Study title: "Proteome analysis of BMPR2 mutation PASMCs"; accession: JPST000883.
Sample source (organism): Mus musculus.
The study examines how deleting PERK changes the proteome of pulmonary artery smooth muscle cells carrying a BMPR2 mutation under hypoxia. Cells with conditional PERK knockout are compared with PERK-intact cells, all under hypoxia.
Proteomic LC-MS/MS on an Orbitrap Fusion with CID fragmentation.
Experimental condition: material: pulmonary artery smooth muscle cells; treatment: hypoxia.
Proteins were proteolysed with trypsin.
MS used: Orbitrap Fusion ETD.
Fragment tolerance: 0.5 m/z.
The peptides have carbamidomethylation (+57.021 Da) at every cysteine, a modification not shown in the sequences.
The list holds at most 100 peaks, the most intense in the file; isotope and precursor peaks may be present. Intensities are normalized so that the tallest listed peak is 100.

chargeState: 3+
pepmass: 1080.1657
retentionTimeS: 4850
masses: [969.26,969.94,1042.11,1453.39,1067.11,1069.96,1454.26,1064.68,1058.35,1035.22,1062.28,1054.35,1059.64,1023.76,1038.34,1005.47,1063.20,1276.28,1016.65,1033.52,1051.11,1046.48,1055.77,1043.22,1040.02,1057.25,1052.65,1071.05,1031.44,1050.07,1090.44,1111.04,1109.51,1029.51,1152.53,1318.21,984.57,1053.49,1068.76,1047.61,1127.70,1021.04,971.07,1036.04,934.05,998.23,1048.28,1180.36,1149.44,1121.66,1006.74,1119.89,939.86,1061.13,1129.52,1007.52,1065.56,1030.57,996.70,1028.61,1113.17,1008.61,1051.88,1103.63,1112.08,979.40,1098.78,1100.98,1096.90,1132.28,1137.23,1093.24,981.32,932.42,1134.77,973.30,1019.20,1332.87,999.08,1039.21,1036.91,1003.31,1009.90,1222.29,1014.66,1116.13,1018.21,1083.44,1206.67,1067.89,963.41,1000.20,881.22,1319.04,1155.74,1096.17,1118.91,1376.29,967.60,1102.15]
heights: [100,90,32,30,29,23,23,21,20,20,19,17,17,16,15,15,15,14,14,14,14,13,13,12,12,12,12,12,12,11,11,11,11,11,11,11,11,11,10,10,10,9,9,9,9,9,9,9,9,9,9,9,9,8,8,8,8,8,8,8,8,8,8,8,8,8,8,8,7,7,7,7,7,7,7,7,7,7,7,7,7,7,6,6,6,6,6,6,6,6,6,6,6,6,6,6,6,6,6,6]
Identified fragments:
* 934.05 = y15++
* 963.41 = b9
* 969.26 = y24+++
* 1149.44 = y9
* 1276.28 = y20++
* 1376.29 = y22++
* 1453.39 = y24++
Best hit: YGIPGSICDDYMVTLFCPVCSVCQLKR (0.90)
Modified residues: only the fixed ones
Chemical formula: C140H220N36O42S5
Precursor error: -1.1 ppm
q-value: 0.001
From protein: Placenta-specific gene 8 protein (Plac8, Q9JI48)
Protein's organism: Mus musculus
Observed mass: 3237.475 Da
Residues whose order the peaks leave open: Y1-I3, P4-G5, S6-I7, C8-D9, D10-M12, V13-P18, V19-R27